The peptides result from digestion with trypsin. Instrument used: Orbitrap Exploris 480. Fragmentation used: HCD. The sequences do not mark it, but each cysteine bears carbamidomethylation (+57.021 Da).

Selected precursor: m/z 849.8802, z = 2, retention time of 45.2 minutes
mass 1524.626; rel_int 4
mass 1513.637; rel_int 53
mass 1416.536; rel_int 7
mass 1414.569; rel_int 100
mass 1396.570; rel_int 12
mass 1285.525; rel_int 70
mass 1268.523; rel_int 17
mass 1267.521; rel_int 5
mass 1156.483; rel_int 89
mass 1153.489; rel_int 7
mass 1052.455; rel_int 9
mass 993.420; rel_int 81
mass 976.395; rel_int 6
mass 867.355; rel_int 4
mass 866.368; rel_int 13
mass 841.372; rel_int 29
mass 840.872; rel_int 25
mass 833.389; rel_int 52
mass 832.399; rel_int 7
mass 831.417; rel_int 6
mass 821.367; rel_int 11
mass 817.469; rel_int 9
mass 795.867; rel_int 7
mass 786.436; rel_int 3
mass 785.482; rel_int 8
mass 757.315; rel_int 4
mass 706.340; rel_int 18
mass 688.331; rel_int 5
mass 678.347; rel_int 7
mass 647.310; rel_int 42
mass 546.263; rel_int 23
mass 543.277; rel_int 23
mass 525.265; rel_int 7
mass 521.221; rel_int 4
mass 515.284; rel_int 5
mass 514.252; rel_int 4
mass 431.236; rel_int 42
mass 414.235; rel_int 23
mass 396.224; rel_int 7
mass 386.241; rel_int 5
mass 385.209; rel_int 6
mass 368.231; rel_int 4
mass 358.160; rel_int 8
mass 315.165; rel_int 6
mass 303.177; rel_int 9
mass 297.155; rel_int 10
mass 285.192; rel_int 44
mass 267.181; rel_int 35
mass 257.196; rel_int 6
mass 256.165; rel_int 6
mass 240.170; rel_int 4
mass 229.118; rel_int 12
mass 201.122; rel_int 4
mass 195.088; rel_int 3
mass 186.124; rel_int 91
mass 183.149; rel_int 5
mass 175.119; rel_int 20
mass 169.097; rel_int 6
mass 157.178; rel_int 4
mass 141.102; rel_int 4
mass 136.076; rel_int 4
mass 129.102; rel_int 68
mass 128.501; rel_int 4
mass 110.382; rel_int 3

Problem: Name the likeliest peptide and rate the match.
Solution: GKVEEYCWTDQQR (confidence 0.99)

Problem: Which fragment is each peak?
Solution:
ion	m/z
imm(Y)	136.076
b2-NH3	169.097
y1	175.119
b2	186.124
int(VE-CO)	201.122
int(VE)	229.118
a3	257.196
b3-H2O	267.181
b3	285.192
y2	303.177
int(VEE)	358.160
a4	386.241
b4-H2O	396.224
b4	414.235
y3	431.236
a5	515.284
int(VEEY)	521.221
b5-H2O	525.265
b5	543.277
y4	546.263
y5	647.310
a6	678.347
b6-H2O	688.331
b6	706.340
y11 2+	757.315
y12 2+	821.367
y6	833.389
p-H2O 2+	840.872
p-NH3 2+	841.372
b7	866.368
y7-NH3	976.395
y7	993.420
b8	1052.455
b9	1153.489
y8	1156.483
y9-H2O	1267.521
b10	1268.523
y9	1285.525
b11	1396.570
y10	1414.569
y11	1513.637